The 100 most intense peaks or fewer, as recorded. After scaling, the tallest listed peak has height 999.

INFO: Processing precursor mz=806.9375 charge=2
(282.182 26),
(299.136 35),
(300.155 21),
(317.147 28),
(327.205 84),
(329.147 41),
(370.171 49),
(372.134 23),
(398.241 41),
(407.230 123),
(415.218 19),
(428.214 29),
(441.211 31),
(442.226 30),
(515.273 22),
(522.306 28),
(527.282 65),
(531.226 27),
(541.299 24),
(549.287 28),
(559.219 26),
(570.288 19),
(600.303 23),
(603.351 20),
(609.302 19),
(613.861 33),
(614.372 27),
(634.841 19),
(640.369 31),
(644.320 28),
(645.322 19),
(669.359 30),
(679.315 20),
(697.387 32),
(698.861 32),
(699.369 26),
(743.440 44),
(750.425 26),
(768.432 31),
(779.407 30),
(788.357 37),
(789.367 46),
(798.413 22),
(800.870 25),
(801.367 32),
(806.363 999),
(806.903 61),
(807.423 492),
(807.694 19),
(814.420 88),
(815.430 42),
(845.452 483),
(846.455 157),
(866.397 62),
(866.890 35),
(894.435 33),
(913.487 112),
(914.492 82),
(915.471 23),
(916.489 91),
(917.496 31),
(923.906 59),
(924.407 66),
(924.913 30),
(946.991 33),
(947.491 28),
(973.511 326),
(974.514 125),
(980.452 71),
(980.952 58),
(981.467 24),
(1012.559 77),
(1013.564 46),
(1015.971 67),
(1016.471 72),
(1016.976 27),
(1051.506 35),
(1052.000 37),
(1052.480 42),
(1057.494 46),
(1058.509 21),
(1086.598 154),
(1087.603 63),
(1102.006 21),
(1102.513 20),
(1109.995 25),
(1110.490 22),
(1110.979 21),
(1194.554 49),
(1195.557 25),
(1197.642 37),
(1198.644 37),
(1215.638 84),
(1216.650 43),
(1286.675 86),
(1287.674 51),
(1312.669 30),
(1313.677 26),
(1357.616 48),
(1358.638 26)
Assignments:
522.306,y4
845.452,y7
916.489,y8
973.511,y9
1086.598,y10
1215.638,y11
1286.675,y12
327.205,b3
398.241,b4
527.282,b5
640.369,b6
697.387,b7
768.432,b8
1197.642,y11-H2O
634.841,y12-H2O++
698.861,y13-H2O++
750.425,b8-H2O
300.155,int. ELG
329.147,int. QAE
428.214,int. VQAE
699.369,y13-H2O++ isotope
846.455,y7 isotope
917.496,y8 isotope
974.514,y9 isotope
1087.603,y10 isotope
1198.644,y11-H2O isotope
1216.650,y11 isotope
1287.674,y12 isotope
Rank 1: VVQAELGAPPESLFR [0.99]
Elemental formula: C73H117N19O22 | Calculated monoisotopic mass: 1611.8621 Da | Mass error: -1.0 ppm | Intensity explained: 35% | Cleavages seen: 7 of 14 | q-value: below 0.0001 | Residues whose order the peaks leave open: V1-Q3, P9-E11, S12-R15

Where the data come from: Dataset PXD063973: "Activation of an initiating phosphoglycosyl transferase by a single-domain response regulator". Sampled organism(s): Myxococcus xanthus DK 1622. Conditions of this sample: strain: DK1622 background; material: cells. Protein digestion was performed with trypsin. Spectra from Orbitrap Exploris 480, fragmentation method HCD.